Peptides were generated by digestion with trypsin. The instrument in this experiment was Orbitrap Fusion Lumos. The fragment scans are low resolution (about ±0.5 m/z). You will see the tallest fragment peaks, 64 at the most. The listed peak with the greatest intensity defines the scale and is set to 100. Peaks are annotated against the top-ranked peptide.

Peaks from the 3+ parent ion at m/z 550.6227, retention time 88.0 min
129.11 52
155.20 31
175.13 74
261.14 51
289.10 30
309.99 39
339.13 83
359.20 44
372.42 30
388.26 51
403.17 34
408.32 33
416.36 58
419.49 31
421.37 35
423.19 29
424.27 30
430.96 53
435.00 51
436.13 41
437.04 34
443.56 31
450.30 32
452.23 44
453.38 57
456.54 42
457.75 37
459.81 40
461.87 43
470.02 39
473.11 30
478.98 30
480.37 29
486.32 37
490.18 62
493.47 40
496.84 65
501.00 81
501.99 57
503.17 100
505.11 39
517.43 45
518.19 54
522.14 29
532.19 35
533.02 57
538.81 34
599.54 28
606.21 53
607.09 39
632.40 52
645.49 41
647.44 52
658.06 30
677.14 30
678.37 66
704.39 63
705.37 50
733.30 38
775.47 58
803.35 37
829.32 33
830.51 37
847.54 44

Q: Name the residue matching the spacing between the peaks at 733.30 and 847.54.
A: The distance between the peaks is 114.24, which fits the residue mass of asparagine (N), 114.04.

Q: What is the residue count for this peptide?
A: It contains 14 residues.

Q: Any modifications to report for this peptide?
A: Yes, modified as follows: phosphorylation on S3.

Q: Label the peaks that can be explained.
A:
| m/z | ion |
|---|---|
| 175.13 | y1 |
| 416.36 | y3 |
| 632.40 | y5 |
| 733.30 | y6 |
| 847.54 | y7 |
| 424.27 | y7²⁺ |
| 647.44 | b5 |
| 704.39 | b6 |
| 129.11 | a1 |
| 518.19 | precursor-H3PO4³⁺ |

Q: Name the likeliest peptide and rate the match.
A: RIS[+79.9663]PLGVNTESIQR
Chance of being right: 0.99
Other possibilities: n/a

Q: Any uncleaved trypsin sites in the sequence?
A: 1 missed, following R1.

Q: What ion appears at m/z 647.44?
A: m/z 647.44 corresponds to b5, i.e. the first 5 residues (RISPL), charge 1+.

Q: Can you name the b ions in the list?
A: b5 and b6.

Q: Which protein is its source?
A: Chromatin modification-related protein EAF1 (EAF1, Q06337), residues 737 to 750.